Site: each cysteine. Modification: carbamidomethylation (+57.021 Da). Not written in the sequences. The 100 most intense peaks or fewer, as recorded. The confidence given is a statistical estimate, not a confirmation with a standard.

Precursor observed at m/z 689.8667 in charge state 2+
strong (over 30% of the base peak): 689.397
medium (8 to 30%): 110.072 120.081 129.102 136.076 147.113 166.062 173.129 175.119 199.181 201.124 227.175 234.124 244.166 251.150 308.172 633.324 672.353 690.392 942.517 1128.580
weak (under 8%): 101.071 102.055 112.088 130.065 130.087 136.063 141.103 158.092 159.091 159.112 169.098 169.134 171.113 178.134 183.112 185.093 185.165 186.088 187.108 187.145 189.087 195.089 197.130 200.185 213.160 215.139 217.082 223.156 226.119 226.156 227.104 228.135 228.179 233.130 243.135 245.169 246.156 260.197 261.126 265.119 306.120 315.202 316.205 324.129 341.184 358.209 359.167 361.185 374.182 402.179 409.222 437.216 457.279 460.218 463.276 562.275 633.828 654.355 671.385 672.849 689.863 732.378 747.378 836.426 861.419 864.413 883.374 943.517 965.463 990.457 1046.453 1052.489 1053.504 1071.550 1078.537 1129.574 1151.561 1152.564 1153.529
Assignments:
* 175.119 = y(1) +R
* 562.275 = y(4) +WNS
* 732.378 = y(6) +GL
* 942.517 = y(8) +PI
* 1071.550 = y(9) +E
* 1128.580 = y(10) +G
* 633.324 = y(11)++ +H
* 251.150 = b(2) +LH
* 308.172 = b(3) +G
* 437.216 = b(4) +E
* 158.092 = y(1)-NH3
* 359.167 = y(3)-NH3
* 223.156 = a(2)
* 409.222 = a(4)
* 689.863 = prec++
* 306.120 = internal-HGE-H2O
* 324.129 = internal-HGE
* 102.055 = imm E
* 110.072 = imm H
* 112.088 = imm R-NH3
* 159.091 = imm W
* 633.828 = y(11)++ isotope
* 943.517 = y(8) isotope
* 1129.574 = y(10) isotope
First choice: LHGEPIGLWNSR, almost certain, 99%
Modifications: none; Formula: C62H95N19O17; Share of listed intensity explained: 30%; Cleavages seen: 7 of 11; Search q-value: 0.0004; Neutral mass: 1377.719 Da

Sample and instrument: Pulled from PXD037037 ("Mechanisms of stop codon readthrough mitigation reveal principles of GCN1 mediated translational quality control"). Organisms in this study: Caenorhabditis elegans and Homo sapiens. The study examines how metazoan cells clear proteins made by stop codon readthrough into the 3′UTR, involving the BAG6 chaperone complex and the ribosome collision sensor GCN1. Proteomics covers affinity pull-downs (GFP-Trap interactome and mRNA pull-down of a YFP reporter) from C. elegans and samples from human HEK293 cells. Digestion of the proteins employed trypsin. Fragmentation: HCD; instrument: Q Exactive HF.